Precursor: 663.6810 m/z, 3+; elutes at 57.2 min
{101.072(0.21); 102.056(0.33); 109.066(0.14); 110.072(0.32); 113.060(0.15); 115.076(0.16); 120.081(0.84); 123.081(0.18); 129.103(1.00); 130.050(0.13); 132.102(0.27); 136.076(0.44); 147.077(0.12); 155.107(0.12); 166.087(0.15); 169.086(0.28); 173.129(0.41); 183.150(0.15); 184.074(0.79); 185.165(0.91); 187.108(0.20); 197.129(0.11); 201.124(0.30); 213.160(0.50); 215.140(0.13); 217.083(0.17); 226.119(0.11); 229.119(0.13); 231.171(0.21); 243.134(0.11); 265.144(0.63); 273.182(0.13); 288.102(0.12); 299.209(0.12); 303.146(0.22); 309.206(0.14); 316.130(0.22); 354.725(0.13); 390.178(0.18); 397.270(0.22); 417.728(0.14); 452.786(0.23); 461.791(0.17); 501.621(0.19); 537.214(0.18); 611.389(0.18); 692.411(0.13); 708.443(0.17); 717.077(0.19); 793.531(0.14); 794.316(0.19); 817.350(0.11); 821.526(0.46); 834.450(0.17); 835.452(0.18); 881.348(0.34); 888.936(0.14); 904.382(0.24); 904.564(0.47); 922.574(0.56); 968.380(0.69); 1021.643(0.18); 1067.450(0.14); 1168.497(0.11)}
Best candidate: IVLREPITVSSEQM(+15.99)SHF, 99%
Modified residues: oxidation on M14; Elemental formula: C87H141N23O28S; Theoretical neutral mass: 1988.0037 Da; Precursor error: +8.8 ppm; Intensity explained: 58%; Bonds covered: 12 of 16; Protein's organism: Mus musculus; Measured neutral mass: 1988.021 Da; Order taken from the database: I1-V2, L3-E5, E12-Q13
Identified fragments: imm Q 101.072, imm E 102.056, imm H 110.072, imm F 120.081, y(1) 166.087, internal TV-CO 173.129, a(2) 185.165, internal VS 187.108, internal IT-H2O 197.129, internal TV 201.124, b(2) 213.160, internal IT 215.140, internal SE 217.083, y(2) 303.146, b(6)++ 354.725, y(3) 390.178, b(8)-H2O++ 452.786, b(8)++ 461.791, y(4) 537.214, b(5) 611.389, b(6) 708.443, a(7) 793.531, y(6) 794.316, y(7)-CH4SO 817.350, b(7) 821.526, y(7) 881.348, y(15)++ 888.936, y(8)-CH4SO 904.382, b(8)-H2O 904.564, b(8) 922.574, y(8) 968.380, b(9) 1021.643, y(9) 1067.450, y(10) 1168.497

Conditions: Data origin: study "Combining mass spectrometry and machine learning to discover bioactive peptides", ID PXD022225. Derived from Mus musculus. Experimental condition: material: brain; strain: C57BL/KS; genotype: Lepr db/+; health: lean control; time: age 15 weeks. Peptides analyzed as is, no protease digest. The fragments were produced by HCD.